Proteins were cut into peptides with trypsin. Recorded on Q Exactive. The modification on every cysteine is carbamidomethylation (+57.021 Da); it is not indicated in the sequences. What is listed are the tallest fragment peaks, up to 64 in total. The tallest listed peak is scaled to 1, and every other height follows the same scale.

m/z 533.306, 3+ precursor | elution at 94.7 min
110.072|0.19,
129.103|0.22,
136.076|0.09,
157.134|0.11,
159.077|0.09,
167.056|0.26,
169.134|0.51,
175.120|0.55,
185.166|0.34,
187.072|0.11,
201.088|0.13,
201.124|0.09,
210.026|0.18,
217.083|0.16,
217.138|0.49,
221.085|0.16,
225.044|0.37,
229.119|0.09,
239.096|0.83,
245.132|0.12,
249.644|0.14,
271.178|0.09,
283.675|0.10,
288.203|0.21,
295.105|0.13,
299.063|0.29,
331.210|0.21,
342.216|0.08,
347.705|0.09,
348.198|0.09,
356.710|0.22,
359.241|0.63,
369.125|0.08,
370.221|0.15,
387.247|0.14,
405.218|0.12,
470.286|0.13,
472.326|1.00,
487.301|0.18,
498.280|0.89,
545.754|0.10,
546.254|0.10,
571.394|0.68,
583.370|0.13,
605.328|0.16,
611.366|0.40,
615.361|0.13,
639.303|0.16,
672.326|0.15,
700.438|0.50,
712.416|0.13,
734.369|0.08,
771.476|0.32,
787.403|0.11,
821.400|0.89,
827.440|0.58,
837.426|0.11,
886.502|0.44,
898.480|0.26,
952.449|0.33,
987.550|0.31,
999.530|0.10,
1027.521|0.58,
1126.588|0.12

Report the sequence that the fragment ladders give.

In neutral form, the 3+ precursor at m/z 533.306 has a mass of 1596.896 Da.

y ladder (C-terminus first), start = water + proton (19.018):
y1 175.120: +156.102 = R
y2 288.203: +113.083 = L/I
y3 359.241: +71.038 = A
y4 472.326: +113.085 = L/I
y5 571.394: +99.068 = V
y6 700.438: +129.044 = E
y7 771.476: +71.038 = A
y8 886.502: +115.026 = D
y9 987.550: +101.048 = T
The whole peptide (MH+) lies 610.35 above the last y ion, matching unidentified residues

For the b series, read from the N-terminus and start from a proton (1.007):
b 370.221: +369.214 = unidentified residues
b 498.280: +128.059 = Q
b 611.366: +113.086 = L/I
b 712.416: +101.050 = T
b 827.440: +115.024 = D
b 898.480: +71.040 = A
b 1027.521: +129.041 = E
b 1126.588: +99.067 = V

These steps get as far as [369.214 Da]QLTDAEVLALR, leaving the gaps open. L stands for leucine or isoleucine, which have the same mass.

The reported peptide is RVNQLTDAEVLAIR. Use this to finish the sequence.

369.214: RVN, 369.212 by calculation
Total: 1596.895 Da calculated, 1596.896 Da from the precursor.

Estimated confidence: almost certain, 99%
Peak identities:
y1: 175.120
y2: 288.203
y3: 359.241
y4: 472.326
y5: 571.394
y6: 700.438
y7: 771.476
y8: 886.502
y9: 987.550
b3: 370.221
b4: 498.280
b4^2+: 249.644
b5: 611.366
b6: 712.416
b6^2+: 356.710
b7: 827.440
b8: 898.480
b9: 1027.521
b10: 1126.588
y2-NH3: 271.178
y3-NH3: 342.216
b6-H2O^2+: 347.705
b6-NH3^2+: 348.198
b7-H2O^2+: 405.218
a4: 470.286
a5: 583.370
a9: 999.530
internal DA-CO: 159.077
internal DA: 187.072
internal AE: 201.088
internal EV-CO: 201.124
internal TD: 217.083
internal EV: 229.119